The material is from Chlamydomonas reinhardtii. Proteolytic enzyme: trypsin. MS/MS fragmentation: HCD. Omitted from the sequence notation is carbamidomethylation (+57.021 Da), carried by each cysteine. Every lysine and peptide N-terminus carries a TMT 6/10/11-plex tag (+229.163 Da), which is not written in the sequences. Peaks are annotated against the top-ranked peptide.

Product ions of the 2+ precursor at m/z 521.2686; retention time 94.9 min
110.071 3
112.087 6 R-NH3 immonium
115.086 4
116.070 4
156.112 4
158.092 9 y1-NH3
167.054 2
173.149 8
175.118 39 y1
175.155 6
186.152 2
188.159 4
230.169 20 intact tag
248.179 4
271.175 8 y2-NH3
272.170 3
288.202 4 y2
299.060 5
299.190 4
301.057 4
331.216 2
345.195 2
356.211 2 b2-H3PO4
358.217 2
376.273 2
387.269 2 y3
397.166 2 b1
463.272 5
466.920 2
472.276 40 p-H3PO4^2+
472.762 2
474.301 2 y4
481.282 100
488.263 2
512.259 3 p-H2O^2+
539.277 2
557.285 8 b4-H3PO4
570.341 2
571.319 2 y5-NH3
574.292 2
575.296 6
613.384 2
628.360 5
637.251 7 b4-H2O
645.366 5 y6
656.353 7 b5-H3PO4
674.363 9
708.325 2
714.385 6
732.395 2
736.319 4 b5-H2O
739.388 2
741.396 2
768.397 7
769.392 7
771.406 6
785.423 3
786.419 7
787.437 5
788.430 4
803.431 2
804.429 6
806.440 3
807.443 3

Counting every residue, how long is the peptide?
7 residues long.

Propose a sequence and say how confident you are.
S[Phospho]GNSVLR (confidence 0.99)

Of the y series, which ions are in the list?
y1, y2, y3, y4 and y6.

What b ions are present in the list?
b1.

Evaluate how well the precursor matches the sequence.
Theory gives m/z 521.2682; the error is then +0.8 ppm.

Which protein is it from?
Uncharacterized protein (CHLRE_06g308000v5, A0A2K3DRH4), residues 1888 to 1894.